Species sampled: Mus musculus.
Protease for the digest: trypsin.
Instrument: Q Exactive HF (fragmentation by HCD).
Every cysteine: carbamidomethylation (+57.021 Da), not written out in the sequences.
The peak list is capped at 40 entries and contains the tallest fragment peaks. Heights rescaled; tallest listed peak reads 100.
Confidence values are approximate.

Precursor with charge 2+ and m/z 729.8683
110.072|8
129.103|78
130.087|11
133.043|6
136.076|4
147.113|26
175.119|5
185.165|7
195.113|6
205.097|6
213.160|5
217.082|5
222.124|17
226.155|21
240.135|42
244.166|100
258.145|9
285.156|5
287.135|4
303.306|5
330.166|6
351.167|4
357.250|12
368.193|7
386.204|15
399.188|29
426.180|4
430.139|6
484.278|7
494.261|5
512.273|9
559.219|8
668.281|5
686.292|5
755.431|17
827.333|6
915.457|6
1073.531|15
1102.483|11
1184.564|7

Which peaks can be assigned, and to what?
ion	m/z
y1 +K	147.113
y2 +P	244.166
y3 +I	357.250
y7	755.431
y8 +C	915.457
y10 +GT	1073.531
b2 +EK	258.145
b3 +Q	386.204
b10	1102.483
y1-H2O	129.103
y1-NH3	130.087
y2-H2O	226.155
y11-NH3	1184.564
b2-H2O	240.135
b3-H2O	368.193
b6-H2O	686.292
internal-QGT	287.135
internal-PSVD	399.188
internal-PSVDI	512.273
imm C(cam)	133.043

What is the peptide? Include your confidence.
* EKQGTCPSVDIPK	99%